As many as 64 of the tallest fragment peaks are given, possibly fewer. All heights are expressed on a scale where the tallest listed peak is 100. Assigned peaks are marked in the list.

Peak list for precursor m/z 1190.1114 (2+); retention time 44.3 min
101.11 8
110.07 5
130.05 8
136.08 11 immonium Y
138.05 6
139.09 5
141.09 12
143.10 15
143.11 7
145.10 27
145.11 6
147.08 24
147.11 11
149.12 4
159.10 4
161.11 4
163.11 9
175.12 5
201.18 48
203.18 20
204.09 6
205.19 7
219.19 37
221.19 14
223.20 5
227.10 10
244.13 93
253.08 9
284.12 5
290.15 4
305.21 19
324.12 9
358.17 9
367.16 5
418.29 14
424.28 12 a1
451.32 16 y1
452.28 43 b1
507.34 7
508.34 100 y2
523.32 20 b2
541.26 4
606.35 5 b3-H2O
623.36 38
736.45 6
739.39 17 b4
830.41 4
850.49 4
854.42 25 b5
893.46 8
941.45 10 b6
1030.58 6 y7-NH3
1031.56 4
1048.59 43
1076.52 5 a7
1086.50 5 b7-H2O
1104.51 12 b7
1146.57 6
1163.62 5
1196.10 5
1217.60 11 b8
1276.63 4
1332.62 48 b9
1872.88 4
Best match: [iTRAQ8plex]-FATDDSYLDPTNLNGK[iTRAQ8plex], 99%
Elemental formula: C91[13C]14H163N25[15N]2O35; Precursor mass error: -5.6 ppm; Share of listed intensity explained: 36%; Cleavages seen: 10 of 15; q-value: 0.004; Source protein: Spectrin alpha chain (C7M84_018870, A0A3R7LUE4); Location: 599-614; Precursor neutral mass: 2378.208 Da; Order not shown by the fragments: T3-D4, P10-N14

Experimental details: The material is from Penaeus vannamei. Recorded for this sample: material: hepatopancreas; treatment: white spot syndrome virus infection; time: 12 h post infection. Proteolysis: trypsin. Instrument = Q Exactive HF.